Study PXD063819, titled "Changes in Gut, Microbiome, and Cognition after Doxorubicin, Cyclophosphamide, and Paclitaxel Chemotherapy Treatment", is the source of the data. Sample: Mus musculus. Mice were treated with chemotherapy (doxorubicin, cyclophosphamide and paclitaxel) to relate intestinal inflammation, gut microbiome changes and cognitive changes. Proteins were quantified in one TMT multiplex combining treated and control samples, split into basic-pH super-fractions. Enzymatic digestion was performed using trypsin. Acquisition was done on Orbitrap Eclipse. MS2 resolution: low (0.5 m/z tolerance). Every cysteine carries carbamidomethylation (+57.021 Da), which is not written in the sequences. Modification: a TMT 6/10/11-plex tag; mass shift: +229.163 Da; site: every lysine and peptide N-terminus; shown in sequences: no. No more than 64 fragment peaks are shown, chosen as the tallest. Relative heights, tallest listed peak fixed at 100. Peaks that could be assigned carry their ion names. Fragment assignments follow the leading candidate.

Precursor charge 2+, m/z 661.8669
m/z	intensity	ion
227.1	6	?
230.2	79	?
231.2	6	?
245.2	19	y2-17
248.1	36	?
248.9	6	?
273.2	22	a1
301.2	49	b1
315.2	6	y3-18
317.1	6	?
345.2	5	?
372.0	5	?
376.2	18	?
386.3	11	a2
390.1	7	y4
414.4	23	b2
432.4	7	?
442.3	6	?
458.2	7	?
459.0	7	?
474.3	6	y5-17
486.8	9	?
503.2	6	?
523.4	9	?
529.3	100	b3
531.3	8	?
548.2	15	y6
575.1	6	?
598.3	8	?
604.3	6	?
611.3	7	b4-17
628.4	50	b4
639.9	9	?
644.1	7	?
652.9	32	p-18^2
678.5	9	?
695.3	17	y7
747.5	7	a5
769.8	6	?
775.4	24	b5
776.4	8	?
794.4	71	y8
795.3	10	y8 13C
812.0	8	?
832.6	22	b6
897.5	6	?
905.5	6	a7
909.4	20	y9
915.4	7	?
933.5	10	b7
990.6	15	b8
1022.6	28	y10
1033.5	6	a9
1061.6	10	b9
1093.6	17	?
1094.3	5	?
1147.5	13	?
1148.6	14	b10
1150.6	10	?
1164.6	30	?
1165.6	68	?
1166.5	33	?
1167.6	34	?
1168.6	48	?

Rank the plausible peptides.
ALDVFGTGASR (confidence 99%)